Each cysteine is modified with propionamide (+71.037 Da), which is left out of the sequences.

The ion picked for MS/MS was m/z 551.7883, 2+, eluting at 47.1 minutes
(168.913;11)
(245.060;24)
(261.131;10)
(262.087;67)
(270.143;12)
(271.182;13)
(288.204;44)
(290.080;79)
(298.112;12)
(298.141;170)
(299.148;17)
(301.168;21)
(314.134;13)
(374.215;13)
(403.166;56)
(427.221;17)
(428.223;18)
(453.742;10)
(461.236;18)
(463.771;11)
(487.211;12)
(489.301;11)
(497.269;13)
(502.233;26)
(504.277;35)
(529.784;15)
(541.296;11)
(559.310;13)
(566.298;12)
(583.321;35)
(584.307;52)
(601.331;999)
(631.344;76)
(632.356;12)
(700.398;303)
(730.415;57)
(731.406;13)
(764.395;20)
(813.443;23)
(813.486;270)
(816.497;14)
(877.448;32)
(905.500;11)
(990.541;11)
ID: DCLVPSEIR, probability 99%
PTMs: only the fixed ones
Elemental formula: C46H79N13O16S
Monoisotopic mass: 1101.5488 Da
Precursor mass error: +12.0 ppm
Share of listed intensity explained: 74%
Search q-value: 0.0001
Organism: Homo sapiens
Neutral mass: 1101.562 Da
Specificity: one end was not made by the enzyme
What each peak is: 262.09 [a2] | 288.20 [y2] | 290.08 [b2] | 301.17 [y5^2] | 314.13 [internal PSE] | 403.17 [b3] | 427.22 [internal PSEI] | 502.23 [b4] | 504.28 [y4] | 583.32 [y5-H2O] | 584.31 [y5-NH3] | 601.33 [y5] | 700.40 [y6] | 813.49 [y7]

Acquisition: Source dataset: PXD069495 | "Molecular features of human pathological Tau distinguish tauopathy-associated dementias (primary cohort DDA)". The sample was prepared from Homo sapiens. Experimental condition: material: cerebral cortex; clinical group: Alzheimer disease; extract: sarkosyl-insoluble fraction. Enzyme: trypsin. The mass spectrometer was timsTOF Pro.